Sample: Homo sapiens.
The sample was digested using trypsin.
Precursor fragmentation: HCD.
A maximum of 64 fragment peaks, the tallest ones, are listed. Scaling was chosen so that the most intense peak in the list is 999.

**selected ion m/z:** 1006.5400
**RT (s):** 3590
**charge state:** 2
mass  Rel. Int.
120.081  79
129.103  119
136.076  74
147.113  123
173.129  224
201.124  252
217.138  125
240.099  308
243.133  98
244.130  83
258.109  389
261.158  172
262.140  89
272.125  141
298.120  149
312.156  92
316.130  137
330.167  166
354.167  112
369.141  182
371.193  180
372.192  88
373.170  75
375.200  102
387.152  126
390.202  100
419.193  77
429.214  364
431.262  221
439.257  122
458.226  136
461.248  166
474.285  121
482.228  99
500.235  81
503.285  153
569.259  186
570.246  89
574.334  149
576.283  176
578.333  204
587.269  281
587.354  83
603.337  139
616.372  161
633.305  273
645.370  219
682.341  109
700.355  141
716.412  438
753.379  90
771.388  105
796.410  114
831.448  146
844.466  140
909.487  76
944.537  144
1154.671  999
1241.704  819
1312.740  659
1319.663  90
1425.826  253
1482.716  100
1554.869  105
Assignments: 1154.671 is y10 | 1241.704 is y11 | 1312.740 is y12 | 258.109 is internal EQ | 240.099 is internal EQ-H2O | 587.269 is b5 | 1425.826 is y13 | 201.124 is b2 | 173.129 is a2 | 569.259 is b5-H2O | 369.141 is internal EQE-H2O | 371.193 is internal LEQ | 330.167 is b3 | 831.448 is y7 | 944.537 is y8 | 700.355 is b6 | 603.337 is y5 | 458.226 is b4 | 387.152 is internal EQE | 147.113 is y1 | 439.257 is internal PILD | 129.103 is y1-H2O | 682.341 is b6-H2O | 1554.869 is y14 | 771.388 is b7 | 243.133 is internal LE | 312.156 is b3-H2O | 753.379 is b7-H2O | 570.246 is b5-NH3 | 500.235 is internal LEQE
Likeliest peptide: SLEQELASPILDIEDLVK (confident)
Mass error: -3.5 ppm
Backbone bonds with an ion: 11 of 17
Source protein: Regulator of telomere elongation helicase 1 (RTEL1, Q9NZ71)
Position in protein: 182-199
Residues whose order the peaks leave open: S1-L2, P9-I10, D12-I13, E14-V17